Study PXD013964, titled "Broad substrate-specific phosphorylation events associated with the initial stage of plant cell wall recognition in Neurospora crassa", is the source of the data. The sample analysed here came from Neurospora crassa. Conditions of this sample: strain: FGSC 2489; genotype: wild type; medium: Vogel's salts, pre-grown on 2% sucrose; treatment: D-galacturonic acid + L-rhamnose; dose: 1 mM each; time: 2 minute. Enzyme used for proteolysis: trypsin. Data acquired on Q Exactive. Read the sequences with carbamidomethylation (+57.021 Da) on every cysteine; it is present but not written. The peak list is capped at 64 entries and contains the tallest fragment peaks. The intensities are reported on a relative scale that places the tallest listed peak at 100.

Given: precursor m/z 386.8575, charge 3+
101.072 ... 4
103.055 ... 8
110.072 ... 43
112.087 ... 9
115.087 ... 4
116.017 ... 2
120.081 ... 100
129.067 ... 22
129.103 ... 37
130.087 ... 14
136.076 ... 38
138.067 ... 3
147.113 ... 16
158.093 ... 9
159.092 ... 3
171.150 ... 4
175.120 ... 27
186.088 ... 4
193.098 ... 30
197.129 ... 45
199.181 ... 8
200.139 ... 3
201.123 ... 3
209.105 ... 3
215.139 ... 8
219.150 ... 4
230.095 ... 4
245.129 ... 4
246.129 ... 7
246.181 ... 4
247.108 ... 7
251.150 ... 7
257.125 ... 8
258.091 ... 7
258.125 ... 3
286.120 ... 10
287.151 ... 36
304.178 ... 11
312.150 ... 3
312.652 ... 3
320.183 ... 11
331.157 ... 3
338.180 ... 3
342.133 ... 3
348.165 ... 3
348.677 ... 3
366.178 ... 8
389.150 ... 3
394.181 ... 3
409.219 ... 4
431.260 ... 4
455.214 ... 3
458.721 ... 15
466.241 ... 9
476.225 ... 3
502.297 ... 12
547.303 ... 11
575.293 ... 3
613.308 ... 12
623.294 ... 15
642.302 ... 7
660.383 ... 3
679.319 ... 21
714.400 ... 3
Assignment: QQQQQQDQK, probability 40%
Assignments: 129.103 [y1-H2O+] | 147.113 [y1+] | 623.294 [b5-H2O+] | 130.087 [y1-NH3+] | 257.125 [b2+] | 101.072 [a1+]